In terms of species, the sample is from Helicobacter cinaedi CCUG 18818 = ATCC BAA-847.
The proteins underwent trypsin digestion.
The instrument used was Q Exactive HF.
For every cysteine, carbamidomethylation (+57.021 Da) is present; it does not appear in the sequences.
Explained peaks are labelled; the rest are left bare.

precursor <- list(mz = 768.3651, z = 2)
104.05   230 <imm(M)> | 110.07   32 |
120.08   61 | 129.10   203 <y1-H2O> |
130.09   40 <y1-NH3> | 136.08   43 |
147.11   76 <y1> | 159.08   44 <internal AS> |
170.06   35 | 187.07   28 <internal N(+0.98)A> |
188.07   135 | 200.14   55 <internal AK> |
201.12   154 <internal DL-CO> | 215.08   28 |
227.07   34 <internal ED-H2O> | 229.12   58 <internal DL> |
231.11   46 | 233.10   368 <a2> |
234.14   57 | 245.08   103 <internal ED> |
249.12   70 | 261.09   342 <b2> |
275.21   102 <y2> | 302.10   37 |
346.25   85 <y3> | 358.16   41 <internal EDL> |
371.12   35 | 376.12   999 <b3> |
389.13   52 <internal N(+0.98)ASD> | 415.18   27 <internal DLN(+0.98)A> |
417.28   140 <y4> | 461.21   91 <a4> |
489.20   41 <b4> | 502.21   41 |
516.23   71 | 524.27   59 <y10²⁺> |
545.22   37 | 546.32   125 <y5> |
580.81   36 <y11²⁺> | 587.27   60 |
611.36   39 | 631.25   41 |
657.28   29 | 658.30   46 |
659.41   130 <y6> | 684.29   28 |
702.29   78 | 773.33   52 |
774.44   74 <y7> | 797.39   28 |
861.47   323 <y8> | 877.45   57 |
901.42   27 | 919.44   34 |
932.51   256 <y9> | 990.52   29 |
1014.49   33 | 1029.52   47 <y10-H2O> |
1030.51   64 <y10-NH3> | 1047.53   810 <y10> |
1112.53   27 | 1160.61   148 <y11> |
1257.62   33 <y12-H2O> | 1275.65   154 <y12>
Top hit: MEDLN(+0.98)ASDIEAAKK
Conf.: almost certain, 99%
Modified residues: deamidation on N5
Elemental formula: C63H106N16O26S
Error: -1.8 ppm
Intensity explained: 81%
Bond coverage: 12 of 13
Taxon: Helicobacter cinaedi
Neutral mass: 1534.716 Da
Stretches of unproven order: M1-E2